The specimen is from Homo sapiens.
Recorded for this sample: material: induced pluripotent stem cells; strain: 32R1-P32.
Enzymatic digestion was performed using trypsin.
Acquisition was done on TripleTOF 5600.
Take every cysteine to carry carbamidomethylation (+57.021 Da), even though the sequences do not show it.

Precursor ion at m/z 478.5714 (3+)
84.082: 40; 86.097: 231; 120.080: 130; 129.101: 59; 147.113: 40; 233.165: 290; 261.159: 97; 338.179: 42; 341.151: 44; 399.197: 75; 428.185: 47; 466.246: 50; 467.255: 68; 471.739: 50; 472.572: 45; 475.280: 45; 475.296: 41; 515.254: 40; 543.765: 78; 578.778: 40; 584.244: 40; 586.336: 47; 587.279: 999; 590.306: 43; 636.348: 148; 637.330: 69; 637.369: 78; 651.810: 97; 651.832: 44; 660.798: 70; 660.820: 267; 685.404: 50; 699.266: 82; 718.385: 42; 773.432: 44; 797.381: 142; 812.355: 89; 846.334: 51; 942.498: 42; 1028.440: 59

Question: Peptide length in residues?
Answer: It contains 13 residues.

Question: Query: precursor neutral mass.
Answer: The m/z less the proton mass (1.00728), all multiplied by 3, is 1432.692 Da.

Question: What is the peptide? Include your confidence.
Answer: IFSGSSHQDLSQK
Certainty: very high
Other possibilities: none

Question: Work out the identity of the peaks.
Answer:
* 147.113 = y1
* 475.280 = y4
* 590.306 = y5
* 718.385 = y6
* 471.739 = y8^2
* 515.254 = y9^2
* 543.765 = y10^2
* 587.279 = y11^2
* 660.820 = y12^2
* 261.159 = b2
* 129.101 = y1-H2O
* 651.810 = y12-H2O^2
* 233.165 = a2
* 472.572 = p-H2O^3
* 84.082 = imm(K-NH3)
* 86.097 = imm(L/I)
* 120.080 = imm(F)

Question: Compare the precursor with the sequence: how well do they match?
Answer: The m/z should be 478.5722 in theory, so the error is -1.6 ppm.

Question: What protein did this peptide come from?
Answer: Ribose-phosphate pyrophosphokinase 1 (PRPS1, P60891), residues 6 to 18; the same sequence is also encoded elsewhere (other genes: 1).